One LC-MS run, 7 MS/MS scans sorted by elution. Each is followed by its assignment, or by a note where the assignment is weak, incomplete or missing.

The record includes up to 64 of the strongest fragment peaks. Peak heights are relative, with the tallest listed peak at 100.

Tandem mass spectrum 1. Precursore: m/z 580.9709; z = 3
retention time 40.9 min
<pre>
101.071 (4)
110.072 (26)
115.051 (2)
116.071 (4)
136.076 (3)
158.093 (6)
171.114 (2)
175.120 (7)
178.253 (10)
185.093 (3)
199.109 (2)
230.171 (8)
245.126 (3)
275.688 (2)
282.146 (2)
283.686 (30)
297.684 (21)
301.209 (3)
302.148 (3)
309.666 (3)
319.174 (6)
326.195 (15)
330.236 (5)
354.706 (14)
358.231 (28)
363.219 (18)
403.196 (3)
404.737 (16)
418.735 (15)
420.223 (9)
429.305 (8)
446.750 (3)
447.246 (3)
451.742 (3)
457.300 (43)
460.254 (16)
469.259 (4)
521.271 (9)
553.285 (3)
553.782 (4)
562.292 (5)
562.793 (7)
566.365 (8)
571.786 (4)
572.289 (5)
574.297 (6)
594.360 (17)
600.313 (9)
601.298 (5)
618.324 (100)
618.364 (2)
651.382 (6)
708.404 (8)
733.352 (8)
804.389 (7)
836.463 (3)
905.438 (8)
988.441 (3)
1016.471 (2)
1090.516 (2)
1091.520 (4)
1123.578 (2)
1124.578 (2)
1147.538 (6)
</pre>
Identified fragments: 175.120 y1 +R, 319.174 y3 +GS, 420.223 y4 +T, 521.271 y5 +T, 618.324 y6 +P, 309.666 y6^2+, 733.352 y7 +D, 804.389 y8 +A, 905.438 y9 +T, 1090.516 y11 +GQ, 1147.538 y12 +G, 358.231 b1 +[+229.1629]-Q, 457.300 b2 +V, 594.360 b3 +H, 297.684 b3^2+, 651.382 b4 +G, 326.195 b4^2+, 708.404 b5 +G, 354.706 b5^2+, 836.463 b6 +Q, 418.735 b6^2+, 469.259 b7^2+ +T, 1123.578 b9 +AD, 562.292 b9^2+, 158.093 y1-17, 245.126 y2-17, 302.148 y3-17, 403.196 y4-17, 600.313 y6-18, 601.298 y6-17, 1016.471 y10-17, 460.254 b7-18^2+, 553.285 b9-18^2+, 553.782 b9-17^2+, 330.236 a1, 429.305 a2, 566.365 a3, 115.051 internal GG, 171.114 internal PT-28, 199.109 internal PT, 101.071 imm(Q), 110.072 imm(H), 230.171 cleaved tag, 562.793 b9^2+ iso1, 1124.578 b9 iso1
Proposed peptide: [+229.1629]-QVHGGQTADPTTGSR, probability 0.99
Neutral mass: 1739.891 Da

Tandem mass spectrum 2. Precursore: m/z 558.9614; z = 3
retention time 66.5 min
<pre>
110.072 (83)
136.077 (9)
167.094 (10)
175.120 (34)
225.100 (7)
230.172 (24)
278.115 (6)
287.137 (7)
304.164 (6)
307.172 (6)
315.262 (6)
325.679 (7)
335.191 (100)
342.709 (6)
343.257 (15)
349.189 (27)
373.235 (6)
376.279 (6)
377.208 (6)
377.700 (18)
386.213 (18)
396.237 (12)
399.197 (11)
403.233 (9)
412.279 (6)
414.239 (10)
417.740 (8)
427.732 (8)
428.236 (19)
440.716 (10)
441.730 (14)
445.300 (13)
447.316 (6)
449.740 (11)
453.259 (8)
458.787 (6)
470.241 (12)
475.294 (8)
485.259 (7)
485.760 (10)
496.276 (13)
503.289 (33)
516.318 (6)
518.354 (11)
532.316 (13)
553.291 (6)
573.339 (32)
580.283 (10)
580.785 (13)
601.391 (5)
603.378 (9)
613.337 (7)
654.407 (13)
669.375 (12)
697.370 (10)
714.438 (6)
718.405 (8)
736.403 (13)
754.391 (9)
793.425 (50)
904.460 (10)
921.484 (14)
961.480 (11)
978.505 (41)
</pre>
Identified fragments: 175.120 y1 +R, 304.164 y2 +E, 403.233 y3 +V, 516.318 y4 +L, 573.339 y5 +G, 736.403 y6 +Y, 793.425 y7 +G, 921.484 y8 +Q, 978.505 y9 +G, 343.257 b1 +[+229.1629]-L, 503.289 b2 +C[+57.0215], 697.370 b4 +GH, 349.189 b4^2+, 754.391 b5 +G, 377.700 b5^2+, 441.730 b6^2+ +Q, 470.241 b7^2+ +G, 580.283 b9^2+ +YG, 287.137 y2-17, 904.460 y8-17, 961.480 y9-17, 315.262 a1, 475.294 a2, 532.316 a3, 669.375 a4, 553.291 prec-17^3+, 278.115 internal GYG, 110.072 imm(H), 136.077 imm(Y), 230.172 cleaved tag, 580.785 b9^2+ iso1
Proposed peptide: [+229.1629]-LC[+57.0215]GHGQGYGLVER, probability 0.99
Neutral mass: 1673.862 Da

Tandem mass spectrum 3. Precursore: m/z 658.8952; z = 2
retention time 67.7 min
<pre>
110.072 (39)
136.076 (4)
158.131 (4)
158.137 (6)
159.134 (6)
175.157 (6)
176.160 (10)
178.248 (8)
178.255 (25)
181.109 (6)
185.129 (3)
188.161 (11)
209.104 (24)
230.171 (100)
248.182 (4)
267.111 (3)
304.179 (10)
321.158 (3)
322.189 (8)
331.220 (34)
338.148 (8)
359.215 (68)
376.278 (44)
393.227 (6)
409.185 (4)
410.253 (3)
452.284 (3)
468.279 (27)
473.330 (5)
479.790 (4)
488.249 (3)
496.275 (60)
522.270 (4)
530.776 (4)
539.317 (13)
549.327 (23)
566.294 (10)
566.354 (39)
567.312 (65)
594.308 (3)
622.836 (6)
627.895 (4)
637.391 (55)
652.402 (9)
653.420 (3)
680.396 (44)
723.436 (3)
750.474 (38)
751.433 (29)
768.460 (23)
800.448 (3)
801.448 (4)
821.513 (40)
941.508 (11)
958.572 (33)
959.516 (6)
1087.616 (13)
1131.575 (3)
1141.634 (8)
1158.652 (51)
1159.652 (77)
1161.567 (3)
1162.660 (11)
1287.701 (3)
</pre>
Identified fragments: 376.278 y1 +K[+229.1629], 566.354 y2 +W[+3.9949], 637.391 y3 +A, 750.474 y4 +L, 821.513 y5 +A, 958.572 y6 +H, 479.790 y6^2+, 359.215 b1 +[+229.1629]-E, 496.275 b2 +H, 567.312 b3 +A, 680.396 b4 +L, 751.433 b5 +A, 941.508 b6 +W[+3.9949], 549.327 y2-17, 331.220 a1, 468.279 a2, 539.317 a3, 652.402 a4, 723.436 a5, 181.109 internal HA-28, 185.129 internal AL, 209.104 internal HA, 322.189 internal HAL, 393.227 internal HALA, 110.072 imm(H), 230.171 cleaved tag
Proposed peptide: [+229.1629]-EHALAW[+3.9949]K[+229.1629], probability 0.90
Neutral mass: 1315.776 Da

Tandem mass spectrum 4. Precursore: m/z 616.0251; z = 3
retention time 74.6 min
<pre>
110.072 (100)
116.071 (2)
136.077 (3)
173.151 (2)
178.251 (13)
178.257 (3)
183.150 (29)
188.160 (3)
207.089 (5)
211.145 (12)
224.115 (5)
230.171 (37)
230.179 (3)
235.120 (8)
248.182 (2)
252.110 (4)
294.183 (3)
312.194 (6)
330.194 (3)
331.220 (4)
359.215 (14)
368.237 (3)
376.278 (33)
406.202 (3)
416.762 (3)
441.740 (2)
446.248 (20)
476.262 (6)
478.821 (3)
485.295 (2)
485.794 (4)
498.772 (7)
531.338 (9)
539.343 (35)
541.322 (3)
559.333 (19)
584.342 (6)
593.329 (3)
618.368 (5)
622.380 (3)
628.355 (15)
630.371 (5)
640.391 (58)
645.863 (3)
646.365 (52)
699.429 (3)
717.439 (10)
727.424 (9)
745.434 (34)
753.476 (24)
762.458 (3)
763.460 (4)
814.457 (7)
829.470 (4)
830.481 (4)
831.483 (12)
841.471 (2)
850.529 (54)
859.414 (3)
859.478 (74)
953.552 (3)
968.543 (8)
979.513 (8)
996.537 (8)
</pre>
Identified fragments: 376.278 y1 +K[+229.1629], 539.343 y2 +Y, 640.391 y3 +T, 753.476 y4 +L, 850.529 y5 +P, 359.215 b1 +[+229.1629]-Q[+0.9840], 446.248 b2 +S, 559.333 b3 +I, 646.365 b4 +S, 745.434 b5 +V, 859.478 b6 +N, 996.537 b7 +H, 498.772 b7^2+, 622.380 y3-18, 368.237 y4-18^2+, 416.762 y5-18^2+, 485.295 y6-18^2+, 541.322 b3-18, 628.355 b4-18, 727.424 b5-18, 841.471 b6-18, 979.513 b7-17, 331.220 a1, 531.338 a3, 618.368 a4, 717.439 a5, 831.483 a6, 968.543 a7, 183.150 internal PL-28, 211.145 internal PL, 224.115 internal NH-28, 235.120 internal HP, 252.110 internal NH, 294.183 internal PLT-18, 312.194 internal PLT, 110.072 imm(H), 136.077 imm(Y), 230.171 cleaved tag
Proposed peptide: [+229.1629]-Q[+0.9840]SISVNHPLTYK[+229.1629], probability 0.99
Neutral mass: 1845.053 Da

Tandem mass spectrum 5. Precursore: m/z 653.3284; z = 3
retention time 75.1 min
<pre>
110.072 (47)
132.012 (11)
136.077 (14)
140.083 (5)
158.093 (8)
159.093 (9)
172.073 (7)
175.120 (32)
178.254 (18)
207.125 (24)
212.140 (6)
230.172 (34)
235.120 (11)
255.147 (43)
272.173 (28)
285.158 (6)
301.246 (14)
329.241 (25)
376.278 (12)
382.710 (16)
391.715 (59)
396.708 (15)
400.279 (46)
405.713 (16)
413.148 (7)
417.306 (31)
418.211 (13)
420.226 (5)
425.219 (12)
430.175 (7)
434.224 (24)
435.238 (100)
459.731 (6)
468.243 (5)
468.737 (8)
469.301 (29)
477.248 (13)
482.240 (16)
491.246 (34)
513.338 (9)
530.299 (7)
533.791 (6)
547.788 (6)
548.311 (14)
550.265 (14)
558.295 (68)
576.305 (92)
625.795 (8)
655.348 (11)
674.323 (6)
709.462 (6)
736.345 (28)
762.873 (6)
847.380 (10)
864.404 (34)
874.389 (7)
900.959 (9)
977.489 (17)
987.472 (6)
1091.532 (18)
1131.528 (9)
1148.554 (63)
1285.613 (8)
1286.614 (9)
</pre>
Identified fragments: 175.120 y1 +R, 272.173 y2 +P, 435.238 y3 +Y, 550.265 y4 +D, 736.345 y5 +W, 864.404 y6 +Q, 977.489 y7 +I, 1091.532 y8 +N, 1148.554 y9 +G, 1285.613 y10 +H, 329.241 b1 +[+229.1629]-V, 400.279 b2 +A, 405.713 b5^2+ +C[+57.0215]P[+15.9949]H, 434.224 b6^2+ +G, 491.246 b7^2+ +N, 547.788 b8^2+ +I, 158.093 y1-17, 255.147 y2-17, 418.211 y3-17, 847.380 y6-17, 1131.528 y9-17, 655.348 b4-18, 396.708 b5-18^2+, 425.219 b6-18^2+, 482.240 b7-18^2+, 301.246 a1, 172.073 internal GN, 285.158 internal GNI, 430.175 internal QWD, 110.072 imm(H), 136.077 imm(Y), 159.093 imm(W), 230.172 cleaved tag, 1286.614 y10 iso1
Proposed peptide: [+229.1629]-VAC[+57.0215]P[+15.9949]HGNIQWDYPR, probability 0.65; else [+229.1629]-VAC[+57.0215]PH[+15.9949]GNIQWDYPR, probability 0.05; else anything else, probability 0.30
These differ only in where the modification sits.
Neutral mass: 1956.963 Da

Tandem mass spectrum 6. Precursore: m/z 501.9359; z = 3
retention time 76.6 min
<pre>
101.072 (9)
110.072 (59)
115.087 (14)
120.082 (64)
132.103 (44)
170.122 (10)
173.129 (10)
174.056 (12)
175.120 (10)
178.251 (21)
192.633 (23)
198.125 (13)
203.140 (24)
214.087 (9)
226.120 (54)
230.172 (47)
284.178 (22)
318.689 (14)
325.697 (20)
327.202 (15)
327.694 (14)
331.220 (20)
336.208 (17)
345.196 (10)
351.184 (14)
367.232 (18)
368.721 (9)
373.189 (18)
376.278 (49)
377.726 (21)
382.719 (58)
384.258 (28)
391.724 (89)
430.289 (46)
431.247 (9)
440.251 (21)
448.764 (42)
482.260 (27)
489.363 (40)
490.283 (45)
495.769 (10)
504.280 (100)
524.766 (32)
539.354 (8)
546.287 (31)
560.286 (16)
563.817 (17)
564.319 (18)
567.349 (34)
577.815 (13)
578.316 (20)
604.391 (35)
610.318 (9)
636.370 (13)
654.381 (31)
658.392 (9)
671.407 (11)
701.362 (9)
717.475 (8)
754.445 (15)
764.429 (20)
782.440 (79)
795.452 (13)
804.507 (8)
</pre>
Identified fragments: 132.103 y1 +L, 203.140 y2 +A, 331.220 b1 +[+229.1629]-T, 430.289 b2 +V, 567.349 b3 +H, 284.178 b3^2+, 654.381 b4 +S, 327.694 b4^2+, 782.440 b5 +Q, 391.724 b5^2+, 440.251 b6^2+ +P, 504.280 b7^2+ +Q, 577.815 b8^2+ +F, 636.370 b4-18, 318.689 b4-18^2+, 764.429 b5-18, 382.719 b5-18^2+, 431.247 b6-18^2+, 495.769 b7-17^2+, 539.354 a3, 754.445 a5, 198.125 internal QP-28, 226.120 internal QP, 373.189 internal PQF, 101.072 imm(Q), 110.072 imm(H), 120.082 imm(F), 230.172 cleaved tag
Proposed peptide: [+229.1629]-TVHSQPQFM[+15.9949]AL, probability 0.99
Neutral mass: 1502.786 Da

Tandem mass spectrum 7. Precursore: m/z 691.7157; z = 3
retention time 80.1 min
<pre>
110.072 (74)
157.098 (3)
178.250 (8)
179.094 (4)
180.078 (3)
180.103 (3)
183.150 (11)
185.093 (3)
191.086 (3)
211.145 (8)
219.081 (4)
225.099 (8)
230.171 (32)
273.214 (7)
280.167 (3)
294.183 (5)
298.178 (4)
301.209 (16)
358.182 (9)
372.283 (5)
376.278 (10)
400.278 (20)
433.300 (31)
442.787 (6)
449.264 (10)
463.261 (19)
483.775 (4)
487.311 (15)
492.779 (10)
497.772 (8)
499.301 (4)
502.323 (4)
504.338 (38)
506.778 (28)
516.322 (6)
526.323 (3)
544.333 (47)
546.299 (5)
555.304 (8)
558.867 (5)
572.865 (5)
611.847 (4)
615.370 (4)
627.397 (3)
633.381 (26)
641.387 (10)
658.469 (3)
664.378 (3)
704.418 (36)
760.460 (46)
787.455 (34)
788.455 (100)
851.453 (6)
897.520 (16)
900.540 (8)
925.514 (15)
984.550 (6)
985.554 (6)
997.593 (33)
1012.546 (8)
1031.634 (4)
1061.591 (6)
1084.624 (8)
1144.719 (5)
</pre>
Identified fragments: 376.278 y1 +K[+229.1629], 433.300 y2 +G, 504.338 y3 +A, 633.381 y4 +E, 704.418 y5 +A, 851.453 y6 +M[+15.9949], 1061.591 y8 +PL, 301.209 b1 +[+229.1629]-A, 400.278 b2 +V, 487.311 b3 +S, 544.333 b4 +G, 641.387 b5 +P, 788.455 b6 +F, 925.514 b7 +H, 463.261 b7^2+, 1012.546 b8 +S, 506.778 b8^2+, 555.304 b9^2+ +P, 611.847 b10^2+ +L, 615.370 y4-18, 787.455 y6-64, 900.540 y7-64, 997.593 y8-64, 1084.624 y9-64, 526.323 b4-18, 497.772 b8-18^2+, 546.299 b9-18^2+, 273.214 a1, 372.283 a2, 760.460 a6, 897.520 a7, 984.550 a8, 157.098 internal SP-28, 183.150 internal PL-28, 185.093 internal SP, 191.086 internal M[+15.9949]A-28, 211.145 internal PL, 219.081 internal M[+15.9949]A, 225.099 internal HS, 280.167 internal SPL-18, 298.178 internal SPL, 358.182 internal PLM[+15.9949], 110.072 imm(H), 230.171 cleaved tag, 985.554 a8 iso1
Proposed peptide: [+229.1629]-AVSGPFHSPLM[+15.9949]AEAGK[+229.1629], probability 0.99
Neutral mass: 2072.125 Da

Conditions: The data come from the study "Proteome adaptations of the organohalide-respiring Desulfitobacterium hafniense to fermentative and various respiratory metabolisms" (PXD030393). Source organism: Desulfitobacterium hafniense DCB-2. Sample conditions: strain: DCB-2; material: cells; extract: OFF-Gel peptide fraction; fraction: 09. Digestion enzyme: trypsin. Precursors were fragmented using HCD; instrument: Orbitrap Fusion Lumos.